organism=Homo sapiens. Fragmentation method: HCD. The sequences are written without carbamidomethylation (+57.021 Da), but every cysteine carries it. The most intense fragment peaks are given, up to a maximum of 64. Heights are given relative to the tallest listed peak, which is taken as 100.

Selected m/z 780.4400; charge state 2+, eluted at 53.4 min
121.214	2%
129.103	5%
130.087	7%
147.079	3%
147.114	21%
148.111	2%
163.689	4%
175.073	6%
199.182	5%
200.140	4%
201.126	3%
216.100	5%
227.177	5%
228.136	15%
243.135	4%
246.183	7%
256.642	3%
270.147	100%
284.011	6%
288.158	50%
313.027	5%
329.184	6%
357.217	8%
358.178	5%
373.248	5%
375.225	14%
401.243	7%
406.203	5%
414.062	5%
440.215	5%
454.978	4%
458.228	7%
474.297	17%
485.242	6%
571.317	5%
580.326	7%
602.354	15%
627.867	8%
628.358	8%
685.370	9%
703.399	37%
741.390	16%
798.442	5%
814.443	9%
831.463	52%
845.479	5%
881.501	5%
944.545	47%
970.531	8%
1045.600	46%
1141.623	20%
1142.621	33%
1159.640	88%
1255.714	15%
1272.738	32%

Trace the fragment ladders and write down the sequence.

In neutral form, the 2+ precursor at m/z 780.4400 has a mass of 1558.865 Da.

Stepping through the y ions from the C-terminus, beginning from water plus a proton (19.018):
y1 147.114: +128.096 = K
y2 246.183: +99.069 = V
y3 375.225: +129.042 = E
y4 474.297: +99.072 = V
y5 602.354: +128.057 = Q
y6 703.399: +101.045 = T
y7 831.463: +128.064 = Q
y8 944.545: +113.082 = L/I
y9 1045.600: +101.055 = T
y10 1159.640: +114.040 = N
y11 1272.738: +113.098 = L/I
Delta (MH+ - last y): 287.13 = a gap, perhaps M + R, or T + W

b-ion ladder, read starting at the N-terminus, from a single proton (1.007):
b2 175.073: +174.066 = possibly S + S
b3 288.158: +113.085 = L/I
b4 401.243: +113.085 = L/I

Putting the steps together: (174.066 Da)LLNTLQTQVEVK. This is not a full sequence. L = Leu or Ile.

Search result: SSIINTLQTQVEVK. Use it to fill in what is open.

SS weighs 174.064, for the gap of 174.066.
Whole peptide: calculated 1558.857 Da, measured 1558.865.

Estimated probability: 0.99
What each peak is:
- y1 +K, 147.11
- y2 +V, 246.18
- y3 +E, 375.23
- y4 +V, 474.30
- y5 +Q, 602.35
- y6 +T, 703.40
- y7 +Q, 831.46
- y8 +L, 944.55
- y9 +T, 1045.60
- y10 +N, 1159.64
- y10²⁺, 580.33
- y11 +I, 1272.74
- b2 +SS, 175.07
- b3 +I, 288.16
- b4 +I, 401.24
- y1-H2O, 129.10
- y1-NH3, 130.09
- y3-H2O, 357.22
- y7-NH3, 814.44
- y10-H2O, 1141.62
- y10-NH3, 1142.62
- y10-H2O²⁺, 571.32
- y11-NH3, 1255.71
- y11-H2O²⁺, 627.87
- y11-NH3²⁺, 628.36
- b3-H2O, 270.15
- a2, 147.08
- a4, 373.25
- int II-CO, 199.18
- int IN-CO, 200.14
- int SI, 201.13
- int NT, 216.10
- int II, 227.18
- int IN, 228.14
- int INT, 329.18
- int QTQ, 358.18
- int TQVE, 458.23